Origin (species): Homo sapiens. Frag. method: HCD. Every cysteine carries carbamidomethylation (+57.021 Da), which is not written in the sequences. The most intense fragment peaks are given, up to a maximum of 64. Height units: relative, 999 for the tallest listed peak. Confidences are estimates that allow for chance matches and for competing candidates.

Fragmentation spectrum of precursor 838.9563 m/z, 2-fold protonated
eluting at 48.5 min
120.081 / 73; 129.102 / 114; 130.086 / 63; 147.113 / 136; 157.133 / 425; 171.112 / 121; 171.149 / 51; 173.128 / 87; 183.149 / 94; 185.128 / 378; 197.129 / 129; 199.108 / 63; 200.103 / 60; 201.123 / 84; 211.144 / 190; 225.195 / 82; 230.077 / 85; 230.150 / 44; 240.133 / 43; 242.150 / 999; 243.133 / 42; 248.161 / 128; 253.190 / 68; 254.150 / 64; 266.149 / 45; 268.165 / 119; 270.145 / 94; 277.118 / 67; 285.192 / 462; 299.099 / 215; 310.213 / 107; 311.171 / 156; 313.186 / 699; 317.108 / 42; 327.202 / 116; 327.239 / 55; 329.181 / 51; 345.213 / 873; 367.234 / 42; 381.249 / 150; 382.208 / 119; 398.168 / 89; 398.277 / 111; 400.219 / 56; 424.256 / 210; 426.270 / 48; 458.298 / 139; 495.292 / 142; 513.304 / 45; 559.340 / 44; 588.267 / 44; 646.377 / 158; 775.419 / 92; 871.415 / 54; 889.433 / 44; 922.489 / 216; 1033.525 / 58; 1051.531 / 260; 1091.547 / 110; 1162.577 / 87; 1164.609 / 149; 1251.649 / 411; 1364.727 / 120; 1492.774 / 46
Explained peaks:
120.08 → imm(F)
129.10 → y1-H2O+
130.09 → y1-NH3+
147.11 → y1+
157.13 → a2+
171.11 → internal LG
173.13 → internal IS-CO
183.15 → internal LP-CO
185.13 → b2+
199.11 → internal PT
201.12 → internal IS
211.14 → internal LP
230.15 → y2-H2O+
242.15 → b3+
243.13 → internal LE
248.16 → y2+
277.12 → internal EF
285.19 → a4+
313.19 → b4+
327.20 → y3-H2O+
329.18 → internal GAIS
345.21 → y3+
398.28 → a5+
426.27 → b5+
458.30 → y4+
495.29 → b6-H2O+
513.30 → b6+
559.34 → y5+
646.38 → y6+
775.42 → y7+
922.49 → y8+
1033.53 → y9-H2O+
1051.53 → y9+
1164.61 → y10+
1251.65 → y11+
1364.73 → y12+
1492.77 → y14+
Shortlist:
1) ALGAISLEFESTLPTK, almost certain, 99%
Modified residues: none
Formula: C76H125N17O25
Theoretical neutral mass: 1675.9033 Da
Precursor mass error: -3.1 ppm
Share of listed intensity explained: 75%
Cleavages seen: 14 of 15
From protein: Dynein axonemal intermediate chain 2 (DNAI2, Q9GZS0)
Position in protein: 317-332
Species: Homo sapiens
Observed mass: 1675.898 Da
Order not shown by the fragments: A1-L2